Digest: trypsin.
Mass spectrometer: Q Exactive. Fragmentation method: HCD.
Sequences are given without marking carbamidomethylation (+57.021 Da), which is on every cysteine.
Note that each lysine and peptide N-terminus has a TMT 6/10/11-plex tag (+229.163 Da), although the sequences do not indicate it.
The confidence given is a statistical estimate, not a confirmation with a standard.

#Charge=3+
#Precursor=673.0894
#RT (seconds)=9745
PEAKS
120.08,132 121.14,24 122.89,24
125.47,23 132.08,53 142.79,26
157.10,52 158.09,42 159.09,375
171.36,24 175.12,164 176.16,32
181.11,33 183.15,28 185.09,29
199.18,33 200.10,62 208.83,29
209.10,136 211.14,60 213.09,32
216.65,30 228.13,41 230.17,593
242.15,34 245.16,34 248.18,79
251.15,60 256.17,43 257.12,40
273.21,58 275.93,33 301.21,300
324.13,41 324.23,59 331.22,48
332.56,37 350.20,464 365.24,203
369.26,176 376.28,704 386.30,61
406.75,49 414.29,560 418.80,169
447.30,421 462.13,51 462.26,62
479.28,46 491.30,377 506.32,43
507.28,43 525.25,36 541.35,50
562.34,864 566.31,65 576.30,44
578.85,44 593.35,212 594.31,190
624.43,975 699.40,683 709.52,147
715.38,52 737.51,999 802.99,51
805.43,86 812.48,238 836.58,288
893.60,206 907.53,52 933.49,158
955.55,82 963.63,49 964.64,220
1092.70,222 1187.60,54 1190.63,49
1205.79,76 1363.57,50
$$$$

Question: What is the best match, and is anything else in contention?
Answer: ALPLIVGAQLIHADK
Chance of being right: 99%
Not ruled out: none

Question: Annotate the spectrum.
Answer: 376.28 y1; 491.30 y2; 562.34 y3; 699.40 y4; 350.20 y4 2+; 812.48 y5; 406.75 y5 2+; 301.21 b1; 414.29 b2; 624.43 b4; 737.51 b5; 836.58 b6; 893.60 b7; 964.64 b8; 1092.70 b9; 1205.79 b10; 273.21 a1; 386.30 a2; 709.52 a5; 157.10 int(VG); 181.11 int(HA-CO); 183.15 int(LP-CO); 200.10 int(AQ); 209.10 int(HA); 211.14 int(LP); 228.13 int(VGA); 242.15 int(QL); 251.15 int(IH); 257.12 int(GAQ); 324.13 int(HAD); 324.23 int(LPL); 230.17 whole tag

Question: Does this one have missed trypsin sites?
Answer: Count: 0.

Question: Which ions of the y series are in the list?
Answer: y1, y2, y3, y4 and y5.

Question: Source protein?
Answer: Heterochromatin protein 1-binding protein 3 (HP1BP3, Q5SSJ5), residues 15 to 29.